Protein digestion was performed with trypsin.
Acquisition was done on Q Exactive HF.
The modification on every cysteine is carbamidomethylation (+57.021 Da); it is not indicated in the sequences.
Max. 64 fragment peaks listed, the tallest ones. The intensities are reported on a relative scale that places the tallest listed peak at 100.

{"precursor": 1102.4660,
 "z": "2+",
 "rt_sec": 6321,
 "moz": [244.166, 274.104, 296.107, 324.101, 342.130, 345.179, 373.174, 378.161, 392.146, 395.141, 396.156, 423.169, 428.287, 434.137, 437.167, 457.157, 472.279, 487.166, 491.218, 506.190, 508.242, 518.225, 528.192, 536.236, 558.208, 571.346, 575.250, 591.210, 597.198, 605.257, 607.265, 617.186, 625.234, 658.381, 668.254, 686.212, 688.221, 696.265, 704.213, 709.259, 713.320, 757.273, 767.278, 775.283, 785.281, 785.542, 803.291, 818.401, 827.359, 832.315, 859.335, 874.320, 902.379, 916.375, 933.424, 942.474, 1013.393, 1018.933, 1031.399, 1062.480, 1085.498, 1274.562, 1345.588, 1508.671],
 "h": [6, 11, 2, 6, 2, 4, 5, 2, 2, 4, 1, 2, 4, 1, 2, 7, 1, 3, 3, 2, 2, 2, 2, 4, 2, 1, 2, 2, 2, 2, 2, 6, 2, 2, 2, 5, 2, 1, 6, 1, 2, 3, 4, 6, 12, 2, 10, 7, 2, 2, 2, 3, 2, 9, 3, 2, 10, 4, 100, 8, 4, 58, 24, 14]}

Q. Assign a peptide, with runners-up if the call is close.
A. SADVYCYAPDEDCSVLDPK
Confidence in the match: confident, 99%

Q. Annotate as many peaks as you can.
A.
* 1274.562 = y11
* 1345.588 = y12
* 1508.671 = y13
* 274.104 = b3
* 916.375 = y15^2+
* 1062.480 = y9
* 818.401 = y7
* 457.157 = int. PDED
* 617.186 = int. PDEDC
* 244.166 = y2
* 373.174 = b4
* 345.179 = a4
* 536.236 = b5
* 395.141 = int. CYA
* 487.166 = int. YCY
* 933.424 = y8
* 518.225 = b5-18
* 658.381 = y6
* 859.335 = b7
* 508.242 = a5
* 342.130 = int. PDE
* 423.169 = int. VYC
* 571.346 = y5
* 696.265 = b6
* 472.279 = y4

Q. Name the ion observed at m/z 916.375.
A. m/z 916.375 is labelled y15^2+, which refers to the last 15 residues (YCYAPDEDCSVLDPK), charge 2+.